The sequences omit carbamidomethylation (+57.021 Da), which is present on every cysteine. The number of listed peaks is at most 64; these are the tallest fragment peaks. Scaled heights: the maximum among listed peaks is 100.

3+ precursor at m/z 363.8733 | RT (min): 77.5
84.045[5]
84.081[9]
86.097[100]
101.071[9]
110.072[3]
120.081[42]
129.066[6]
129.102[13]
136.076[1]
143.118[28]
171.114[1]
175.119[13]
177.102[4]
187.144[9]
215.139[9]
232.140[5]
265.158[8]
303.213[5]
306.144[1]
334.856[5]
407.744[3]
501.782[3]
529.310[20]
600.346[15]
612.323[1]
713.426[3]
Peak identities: 175.119: y1 +R; 303.213: y2 +K; 529.310: y4 +PE; 265.158: y4++; 600.346: y5 +A; 713.426: y6 +L; 407.744: y7++ +T; 129.066: b2 +AG; 101.071: a2; 187.144: int. TL-CO; 215.139: int. TL; 306.144: int. GFT; 84.045: imm. E-H2O; 84.081: imm. K-NH3; 86.097: imm. L/I; 120.081: imm. F
Top candidate: AGFTLAPEKR
Conf.: near certain
Competing matches: nothing close
Modified residues: none | Molecular formula: C49H80N14O14 | Monoisotopic mass: 1088.5978 Da | Mass error: +0.2 ppm | Bonds covered: 7 of 9 | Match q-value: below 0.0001 | Organism: Pseudomonas putida

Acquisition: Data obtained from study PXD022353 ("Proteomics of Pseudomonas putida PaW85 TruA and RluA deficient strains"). The analysed material came from Pseudomonas putida KT2440. Recorded for this sample: strain: PaW85 (KT2440 isogenic); material: whole cells; genotype: wild type; medium: M9 glucose + casamino acids; time: mid-log phase. Proteolysis was carried out with trypsin. Spectra from LTQ Orbitrap XL.